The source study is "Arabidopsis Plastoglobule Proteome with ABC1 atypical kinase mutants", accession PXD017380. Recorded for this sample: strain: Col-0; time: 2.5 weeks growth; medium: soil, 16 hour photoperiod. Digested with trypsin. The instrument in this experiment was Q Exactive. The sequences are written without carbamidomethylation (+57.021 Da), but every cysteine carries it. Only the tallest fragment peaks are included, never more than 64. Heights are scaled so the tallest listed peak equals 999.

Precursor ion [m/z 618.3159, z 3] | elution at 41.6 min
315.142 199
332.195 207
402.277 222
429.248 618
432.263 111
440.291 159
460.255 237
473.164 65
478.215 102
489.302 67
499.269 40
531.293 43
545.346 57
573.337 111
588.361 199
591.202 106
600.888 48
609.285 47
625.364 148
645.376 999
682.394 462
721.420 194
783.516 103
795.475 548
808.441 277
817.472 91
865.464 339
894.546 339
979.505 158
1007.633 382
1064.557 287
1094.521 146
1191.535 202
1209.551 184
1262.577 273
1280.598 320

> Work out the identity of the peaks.
ion	m/z
b3	332.195
y4	402.277
a5	432.263
b5	460.255
a6	545.346
b6	573.337
y5	588.361
y6	645.376
y7	808.441
y8	865.464
y9	979.505
y10	1094.521
b12-NH3	1191.535
y11	1209.551
y12-H2O	1262.577
y12	1280.598

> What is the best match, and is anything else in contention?
AFIAGIADDNGYGWAIAK
How sure: very high, 99%

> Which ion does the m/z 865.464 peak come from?
What appears at m/z 865.464 is y8, namely the last 8 residues (GYGWAIAK), charge 1+.